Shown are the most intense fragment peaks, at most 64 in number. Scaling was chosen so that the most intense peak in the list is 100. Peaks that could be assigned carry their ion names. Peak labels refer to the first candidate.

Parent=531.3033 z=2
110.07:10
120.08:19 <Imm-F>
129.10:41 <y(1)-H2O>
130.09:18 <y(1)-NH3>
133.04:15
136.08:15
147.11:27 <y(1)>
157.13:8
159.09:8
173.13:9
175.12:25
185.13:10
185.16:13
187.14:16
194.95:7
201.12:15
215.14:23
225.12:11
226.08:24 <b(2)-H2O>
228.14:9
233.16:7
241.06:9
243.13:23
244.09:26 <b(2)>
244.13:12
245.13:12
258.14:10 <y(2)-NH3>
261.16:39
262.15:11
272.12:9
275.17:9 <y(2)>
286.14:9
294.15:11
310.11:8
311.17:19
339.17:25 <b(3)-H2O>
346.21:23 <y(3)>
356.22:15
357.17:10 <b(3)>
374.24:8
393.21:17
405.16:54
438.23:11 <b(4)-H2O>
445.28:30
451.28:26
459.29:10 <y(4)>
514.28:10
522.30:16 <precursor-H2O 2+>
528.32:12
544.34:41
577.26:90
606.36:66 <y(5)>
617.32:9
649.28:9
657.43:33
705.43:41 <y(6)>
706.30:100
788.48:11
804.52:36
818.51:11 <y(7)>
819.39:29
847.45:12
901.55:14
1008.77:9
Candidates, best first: {"ENLVFLAQK": "secure"}
Modified residues: none | Chemical formula: C49H80N12O14 | Theoretical neutral mass: 1060.5917 Da | Precursor error: +0.3 ppm | Explained intensity: 29% | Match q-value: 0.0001 | Observed mass: 1060.592 Da

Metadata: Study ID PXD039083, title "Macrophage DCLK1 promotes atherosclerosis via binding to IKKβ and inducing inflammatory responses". The sample derives from Homo sapiens. Sample conditions: strain: HEK293T; material: cell lysate immunoprecipitate; genotype: Flag-DCLK1 overexpression; extract: co-immunoprecipitation. The proteins had been digested by trypsin. The mass spectrometer used was Q Exactive Plus, with HCD as the fragmentation method.